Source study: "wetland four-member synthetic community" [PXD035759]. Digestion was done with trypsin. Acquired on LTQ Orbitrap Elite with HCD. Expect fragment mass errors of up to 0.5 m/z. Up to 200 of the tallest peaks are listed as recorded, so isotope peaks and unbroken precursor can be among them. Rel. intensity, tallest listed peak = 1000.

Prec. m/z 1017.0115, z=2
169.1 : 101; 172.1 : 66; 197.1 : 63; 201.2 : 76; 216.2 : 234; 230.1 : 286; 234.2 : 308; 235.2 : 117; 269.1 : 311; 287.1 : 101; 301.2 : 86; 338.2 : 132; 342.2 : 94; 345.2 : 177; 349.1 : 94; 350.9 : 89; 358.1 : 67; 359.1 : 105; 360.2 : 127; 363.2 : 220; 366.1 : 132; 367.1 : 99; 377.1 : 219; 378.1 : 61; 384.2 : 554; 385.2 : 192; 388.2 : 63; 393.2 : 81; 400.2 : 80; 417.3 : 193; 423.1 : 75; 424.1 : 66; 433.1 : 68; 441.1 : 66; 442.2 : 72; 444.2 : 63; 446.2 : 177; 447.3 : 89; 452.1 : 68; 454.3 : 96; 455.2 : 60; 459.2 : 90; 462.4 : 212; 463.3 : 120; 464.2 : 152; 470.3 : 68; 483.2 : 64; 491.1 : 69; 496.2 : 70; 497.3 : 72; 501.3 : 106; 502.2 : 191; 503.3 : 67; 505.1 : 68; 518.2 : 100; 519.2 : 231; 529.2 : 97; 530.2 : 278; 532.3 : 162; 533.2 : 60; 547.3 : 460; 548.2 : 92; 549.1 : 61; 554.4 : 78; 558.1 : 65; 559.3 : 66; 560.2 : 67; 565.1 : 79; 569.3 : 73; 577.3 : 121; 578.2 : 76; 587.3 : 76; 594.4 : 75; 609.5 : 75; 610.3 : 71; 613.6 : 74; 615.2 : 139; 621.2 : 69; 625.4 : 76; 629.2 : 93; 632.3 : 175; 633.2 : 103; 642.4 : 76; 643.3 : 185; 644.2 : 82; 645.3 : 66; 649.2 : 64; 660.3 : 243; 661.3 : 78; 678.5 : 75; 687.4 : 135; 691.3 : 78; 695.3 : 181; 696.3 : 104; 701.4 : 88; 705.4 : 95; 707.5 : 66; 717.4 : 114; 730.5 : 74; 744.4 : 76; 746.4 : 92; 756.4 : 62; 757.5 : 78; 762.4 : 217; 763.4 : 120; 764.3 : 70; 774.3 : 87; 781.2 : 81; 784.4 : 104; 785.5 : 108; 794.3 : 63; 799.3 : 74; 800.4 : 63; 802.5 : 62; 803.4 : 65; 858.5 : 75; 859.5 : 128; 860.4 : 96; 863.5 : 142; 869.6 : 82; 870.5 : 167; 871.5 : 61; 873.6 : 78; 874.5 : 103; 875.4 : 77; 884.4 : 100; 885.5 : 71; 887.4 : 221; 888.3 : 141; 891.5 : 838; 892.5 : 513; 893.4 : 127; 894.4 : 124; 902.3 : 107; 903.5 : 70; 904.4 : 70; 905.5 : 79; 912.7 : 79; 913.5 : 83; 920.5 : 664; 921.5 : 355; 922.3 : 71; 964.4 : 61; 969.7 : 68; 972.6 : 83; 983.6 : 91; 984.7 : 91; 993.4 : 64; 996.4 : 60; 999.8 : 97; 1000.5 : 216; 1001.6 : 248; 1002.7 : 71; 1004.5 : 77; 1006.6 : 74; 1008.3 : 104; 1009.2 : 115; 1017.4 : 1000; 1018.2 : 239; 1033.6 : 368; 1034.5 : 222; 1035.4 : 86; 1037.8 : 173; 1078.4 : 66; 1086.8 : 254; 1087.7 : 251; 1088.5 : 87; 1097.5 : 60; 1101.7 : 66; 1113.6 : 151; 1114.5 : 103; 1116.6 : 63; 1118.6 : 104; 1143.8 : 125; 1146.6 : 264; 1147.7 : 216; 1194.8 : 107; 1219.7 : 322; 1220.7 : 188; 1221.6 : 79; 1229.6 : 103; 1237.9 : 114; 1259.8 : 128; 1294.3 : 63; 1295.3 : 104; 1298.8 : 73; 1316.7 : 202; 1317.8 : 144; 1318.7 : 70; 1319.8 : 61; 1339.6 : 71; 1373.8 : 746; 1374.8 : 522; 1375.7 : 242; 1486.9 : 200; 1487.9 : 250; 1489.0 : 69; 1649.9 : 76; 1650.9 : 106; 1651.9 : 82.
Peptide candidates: {"PGNDYIGGLLLGTGQDVESK": "99%"}
Mods: none
Elemental formula: C88H141N23O32
Mass error: -1.4 ppm
Intensity explained: 39%
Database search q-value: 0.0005
Measured neutral mass: 2032.008 Da
Specificity: one end was not made by the enzyme
Ion assignments:
1373.8 → y14
920.5 → y9
384.2 → b4
1374.8 → y14 isotope
547.3 → b5
1033.6 → y10
921.5 → y9 isotope
269.1 → b3
234.2 → y2
530.2 → b5-NH3
1146.6 → y11
660.3 → b6
216.2 → y2-H2O
519.2 → a5
1034.5 → y10 isotope
887.4 → b9
363.2 → y3
762.4 → y7
1000.5 → b10
1147.7 → y11 isotope
462.4 → y4
1316.7 → y13
1486.9 → y15
385.2 → b4 isotope
643.3 → b6-NH3
345.2 → y3-H2O
632.3 → a6
1113.6 → b11
1317.8 → y13 isotope
863.5 → y8
888.3 → b9 isotope
687.4 → y6-H2O or y14++
366.1 → b4-H2O
859.5 → a9
1259.8 → y12
577.3 → y5
763.4 → y7 isotope
717.4 → b7
1008.3 → precursor-H2O++
1114.5 → b11 isotope
529.2 → b5-H2O
705.4 → y6
746.4 → a8
548.2 → b5 isotope
774.3 → b8
644.2 → b6-NH3 isotope
661.3 → b6 isotope
1649.9 → y16
1298.8 → y13-H2O
560.2 → y5-NH3
559.3 → y5-H2O
756.4 → b8-H2O